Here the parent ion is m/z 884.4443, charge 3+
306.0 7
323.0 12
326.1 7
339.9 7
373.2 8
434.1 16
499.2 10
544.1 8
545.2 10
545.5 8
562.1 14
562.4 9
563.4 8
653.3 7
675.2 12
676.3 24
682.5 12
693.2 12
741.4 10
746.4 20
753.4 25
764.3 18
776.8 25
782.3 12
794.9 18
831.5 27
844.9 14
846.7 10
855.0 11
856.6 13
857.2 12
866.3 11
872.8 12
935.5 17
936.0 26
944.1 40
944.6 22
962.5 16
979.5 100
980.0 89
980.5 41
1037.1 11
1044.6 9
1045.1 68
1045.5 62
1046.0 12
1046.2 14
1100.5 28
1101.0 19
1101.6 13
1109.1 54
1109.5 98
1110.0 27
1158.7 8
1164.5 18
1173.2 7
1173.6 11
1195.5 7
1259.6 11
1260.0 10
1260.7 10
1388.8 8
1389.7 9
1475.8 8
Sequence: TGFQQMAQ[Deamidated]GLLSETYLEAHWIVK (confidence 90%)
Mods: deamidation on Q8; Molecular formula: C121H183N29O36S; Calculated mass: 2650.3101 Da; Explained intensity: 42%; Bond coverage: 13 of 22; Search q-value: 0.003; Source protein: DNA replication licensing factor MCM7 (Mcm7, Q61881); Location: 283-305; Organism: Mus musculus; Observed mass: 2650.311 Da
Ion assignments: 306.0: b3, 434.1: b4, 544.1: b5-H2O, 545.2: y4, 562.1: b5, 675.2: b6-H2O, 676.3: b6-NH3, 682.5: y5, 693.2: b6, 746.4: b7-H2O, 753.4: y6, 764.3: b7, 794.9: y13++, 935.5: y16-H2O++, 944.1: y16++, 980.0: y17++, 1045.5: y18++, 1109.5: y19++, 1158.7: y9, 1173.6: y20++, 1259.6: y10, 1388.8: y11, 1475.8: y12

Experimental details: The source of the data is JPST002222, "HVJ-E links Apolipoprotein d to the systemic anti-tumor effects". Taxonomy: Mus musculus. Proteins were subjected to digestion with trypsin. Acquired on LTQ Orbitrap Elite. Fragment masses are of low resolution, good to about 0.5 m/z.